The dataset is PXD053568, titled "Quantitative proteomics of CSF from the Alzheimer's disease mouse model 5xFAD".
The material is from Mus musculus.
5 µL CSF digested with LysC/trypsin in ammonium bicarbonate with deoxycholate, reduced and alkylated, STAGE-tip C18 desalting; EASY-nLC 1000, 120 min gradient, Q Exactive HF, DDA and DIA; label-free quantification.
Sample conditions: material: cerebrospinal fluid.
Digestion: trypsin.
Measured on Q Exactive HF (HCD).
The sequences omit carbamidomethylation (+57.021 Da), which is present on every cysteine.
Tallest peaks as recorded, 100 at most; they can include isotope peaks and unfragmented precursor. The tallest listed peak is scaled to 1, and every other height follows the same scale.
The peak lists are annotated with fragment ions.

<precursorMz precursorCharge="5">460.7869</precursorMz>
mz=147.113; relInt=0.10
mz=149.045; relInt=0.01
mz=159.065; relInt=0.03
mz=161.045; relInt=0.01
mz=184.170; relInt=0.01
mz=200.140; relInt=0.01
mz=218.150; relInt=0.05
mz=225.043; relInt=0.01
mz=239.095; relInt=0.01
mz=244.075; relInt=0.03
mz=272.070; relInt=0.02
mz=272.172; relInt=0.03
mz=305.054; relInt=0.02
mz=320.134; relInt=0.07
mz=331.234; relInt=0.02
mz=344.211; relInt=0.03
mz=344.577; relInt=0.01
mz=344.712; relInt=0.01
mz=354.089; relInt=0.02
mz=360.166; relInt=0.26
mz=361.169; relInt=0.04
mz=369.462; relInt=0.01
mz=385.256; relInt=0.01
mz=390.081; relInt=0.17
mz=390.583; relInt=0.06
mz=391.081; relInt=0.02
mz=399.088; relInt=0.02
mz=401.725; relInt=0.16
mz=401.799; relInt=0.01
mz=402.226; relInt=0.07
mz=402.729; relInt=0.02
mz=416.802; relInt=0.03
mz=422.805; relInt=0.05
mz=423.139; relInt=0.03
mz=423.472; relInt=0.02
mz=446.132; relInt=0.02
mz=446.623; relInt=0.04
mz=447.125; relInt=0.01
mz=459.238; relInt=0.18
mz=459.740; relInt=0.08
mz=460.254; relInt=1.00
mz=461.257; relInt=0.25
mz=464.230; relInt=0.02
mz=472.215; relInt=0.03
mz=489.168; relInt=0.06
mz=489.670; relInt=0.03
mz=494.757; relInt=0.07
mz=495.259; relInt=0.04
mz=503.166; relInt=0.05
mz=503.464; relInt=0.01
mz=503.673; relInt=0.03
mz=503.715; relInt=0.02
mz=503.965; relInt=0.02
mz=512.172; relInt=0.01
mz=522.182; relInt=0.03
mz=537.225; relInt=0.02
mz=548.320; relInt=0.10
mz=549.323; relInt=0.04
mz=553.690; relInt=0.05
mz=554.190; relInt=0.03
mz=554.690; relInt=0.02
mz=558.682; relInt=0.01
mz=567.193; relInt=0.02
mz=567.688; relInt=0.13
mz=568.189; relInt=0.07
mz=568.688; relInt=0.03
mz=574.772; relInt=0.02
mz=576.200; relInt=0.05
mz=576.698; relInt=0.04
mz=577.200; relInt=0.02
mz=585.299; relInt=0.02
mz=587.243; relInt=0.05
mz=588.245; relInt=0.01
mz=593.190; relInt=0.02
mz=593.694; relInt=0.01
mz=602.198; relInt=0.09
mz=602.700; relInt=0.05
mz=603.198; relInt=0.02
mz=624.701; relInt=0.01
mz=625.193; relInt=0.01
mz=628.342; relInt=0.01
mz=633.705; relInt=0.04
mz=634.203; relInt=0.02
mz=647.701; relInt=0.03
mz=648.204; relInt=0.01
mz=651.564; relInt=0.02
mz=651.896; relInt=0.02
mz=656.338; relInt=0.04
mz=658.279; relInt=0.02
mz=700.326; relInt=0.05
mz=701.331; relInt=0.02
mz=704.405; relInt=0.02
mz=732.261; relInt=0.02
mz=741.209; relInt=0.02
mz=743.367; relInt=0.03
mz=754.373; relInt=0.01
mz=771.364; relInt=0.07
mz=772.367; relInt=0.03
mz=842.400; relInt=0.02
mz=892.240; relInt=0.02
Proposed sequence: not identified
Neutral mass: 2298.898 Da